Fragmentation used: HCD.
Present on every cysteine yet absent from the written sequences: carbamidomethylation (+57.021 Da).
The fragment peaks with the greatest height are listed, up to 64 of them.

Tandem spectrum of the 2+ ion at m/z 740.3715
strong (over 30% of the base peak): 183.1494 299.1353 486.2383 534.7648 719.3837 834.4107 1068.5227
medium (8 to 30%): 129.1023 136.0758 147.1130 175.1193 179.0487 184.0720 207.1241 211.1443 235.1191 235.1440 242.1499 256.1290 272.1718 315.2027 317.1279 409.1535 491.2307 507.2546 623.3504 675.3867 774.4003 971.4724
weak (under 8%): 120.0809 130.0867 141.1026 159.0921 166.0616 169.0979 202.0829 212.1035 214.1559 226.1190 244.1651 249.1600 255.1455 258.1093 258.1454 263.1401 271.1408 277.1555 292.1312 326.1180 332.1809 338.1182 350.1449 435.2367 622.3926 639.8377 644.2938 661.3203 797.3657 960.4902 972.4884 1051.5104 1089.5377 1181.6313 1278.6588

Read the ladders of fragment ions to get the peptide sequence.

For the precursor at m/z 740.3715 in charge state 2+, the neutral mass is 1478.728 Da.

y ladder, read from the C-terminal end, beginning with water plus a proton (19.018):
y1 175.1193: +156.1015 = R
y2 272.1718: +97.0525 = P
y3 435.2367: +163.0649 = Y
y(n) 719.3837: +284.1470 = a gap that fits F + H, or Q + R (order open)
y(n) 834.4107: +115.0270 = D
y(n) 971.4724: +137.0617 = H
y(n) 1068.5227: +97.0503 = P
y(n) 1278.6588: +210.1361 = a gap that fits L/I + P (order open)
Beyond the last y ion, up to the whole peptide (MH+): 201.08 = a gap that fits N + S (order open)

The b ladder begins at 1.007 (a proton) and is read from the N-terminus:
b2 202.0829: +201.0756 = a gap that fits N + S (order open)
b3 299.1353: +97.0524 = P

Given the precursor mass, the b ion at 299.1353 and the y ion at 1068.5227 break bonds that are 113.09 apart: L/I

Putting the steps together: [201.0756 Da]PLPHD[284.1470 Da]YPR. This is not a full sequence. Leu and Ile weigh the same, so both are written L.

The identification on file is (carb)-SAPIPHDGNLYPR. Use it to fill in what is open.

(carb)-SA accounts for the 201.0756 gap (calc. 201.075).
GNL accounts for the 284.1470 gap (calc. 284.148).
Peptide mass: 1478.727 Da (calculated).

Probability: 0.99
Fragment annotation:
- 136.08: Imm-Y
- 141.10: AP-CO internal
- 169.10: AP internal
- 175.12: y1
- 183.15: PI-CO internal
- 184.07: b2-H2O
- 202.08: b2
- 207.12: PH-CO internal
- 211.14: PI internal
- 235.12: PH internal
- 249.16: LY-CO internal
- 255.15: y2-NH3
- 271.14: a3
- 272.17: y2
- 277.16: LY internal
- 299.14: b3
- 350.14: PHD internal
- 435.24: y3
- 486.24: y8++
- 534.76: y9++
- 639.84: y11++
- 719.38: y6
- 834.41: y7
- 971.47: y8
- 1068.52: y9
- 1278.66: y11